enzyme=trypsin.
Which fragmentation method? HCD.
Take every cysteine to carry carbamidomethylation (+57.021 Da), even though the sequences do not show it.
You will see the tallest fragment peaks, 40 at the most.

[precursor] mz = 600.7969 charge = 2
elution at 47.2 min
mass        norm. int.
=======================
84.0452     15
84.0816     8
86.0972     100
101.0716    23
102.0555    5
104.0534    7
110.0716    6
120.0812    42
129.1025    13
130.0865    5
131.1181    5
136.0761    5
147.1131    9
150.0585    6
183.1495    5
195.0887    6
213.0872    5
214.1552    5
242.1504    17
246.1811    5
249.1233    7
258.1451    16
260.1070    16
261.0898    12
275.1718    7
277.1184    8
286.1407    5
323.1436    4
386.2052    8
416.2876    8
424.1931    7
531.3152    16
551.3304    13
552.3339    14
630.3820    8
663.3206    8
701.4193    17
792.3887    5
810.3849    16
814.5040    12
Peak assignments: 84.0452: immonium Q-NH3; 86.0972: immonium L/I; 101.0716: immonium Q; 104.0534: immonium M; 110.0716: immonium H; 120.0812: immonium F; 150.0585: y1; 195.0887: b2; 214.1552: int LQ-CO; 242.1504: int LQ; 260.1070: y2-H2O; 261.0898: y2-NH3; 323.1436: b3; 424.1931: b4; 663.3206: b7; 792.3887: b8-H2O; 810.3849: b8
Best hit: GHQTPAAFLQM, probability 99%
Share of listed intensity explained: 59% | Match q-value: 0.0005 | Termini: one end was not made by the enzyme | Residues whose order the peaks leave open: G1-H2, P5-A7, L9-Q10